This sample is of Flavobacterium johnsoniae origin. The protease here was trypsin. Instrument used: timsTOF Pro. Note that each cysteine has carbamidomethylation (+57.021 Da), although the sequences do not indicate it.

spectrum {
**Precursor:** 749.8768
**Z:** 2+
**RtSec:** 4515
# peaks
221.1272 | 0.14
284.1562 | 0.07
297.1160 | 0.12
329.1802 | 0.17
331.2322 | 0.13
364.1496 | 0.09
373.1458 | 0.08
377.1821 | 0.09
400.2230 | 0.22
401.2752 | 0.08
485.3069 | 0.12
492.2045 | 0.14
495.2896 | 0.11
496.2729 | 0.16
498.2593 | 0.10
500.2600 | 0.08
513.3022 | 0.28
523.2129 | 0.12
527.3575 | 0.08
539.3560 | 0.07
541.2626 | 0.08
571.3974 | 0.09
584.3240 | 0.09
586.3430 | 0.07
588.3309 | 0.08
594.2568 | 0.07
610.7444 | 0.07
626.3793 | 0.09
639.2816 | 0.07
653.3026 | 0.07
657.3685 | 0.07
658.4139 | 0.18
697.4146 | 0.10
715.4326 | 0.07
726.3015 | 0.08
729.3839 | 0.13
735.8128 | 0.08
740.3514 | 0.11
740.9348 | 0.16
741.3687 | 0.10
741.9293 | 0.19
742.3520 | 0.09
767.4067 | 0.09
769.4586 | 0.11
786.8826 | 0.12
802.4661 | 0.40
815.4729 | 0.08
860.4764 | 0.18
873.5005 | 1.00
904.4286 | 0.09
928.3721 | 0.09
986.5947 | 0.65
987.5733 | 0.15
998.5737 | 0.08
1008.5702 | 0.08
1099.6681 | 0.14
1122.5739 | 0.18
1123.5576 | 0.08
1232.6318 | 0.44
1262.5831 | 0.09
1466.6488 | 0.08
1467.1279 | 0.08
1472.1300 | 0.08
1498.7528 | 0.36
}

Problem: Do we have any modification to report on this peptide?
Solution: No, none.

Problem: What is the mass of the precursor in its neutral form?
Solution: The m/z less the proton mass (1.00728), all multiplied by 2, is 1497.739 Da.

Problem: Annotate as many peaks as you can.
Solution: 221.1272 a2; 377.1821 b3; 492.2045 b4; 571.3974 y5; 639.2816 b5; 658.4139 y6; 726.3015 b6; 741.3687 parent-NH3^2; 860.4764 y8; 928.3721 b8; 1122.5739 y10; 1232.6318 y11-H2O; 1498.7528 parent

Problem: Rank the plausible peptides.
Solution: TFQDFSDSLGILR (confidence 0.99)
Probable second peptide in the scan: IATNILASDLGVIAK (2+, m/z 749.95): 331.2322 y3; 513.3022 b5; 715.4326 y7; 802.4661 y8; 873.5005 y9; 1099.6681 y11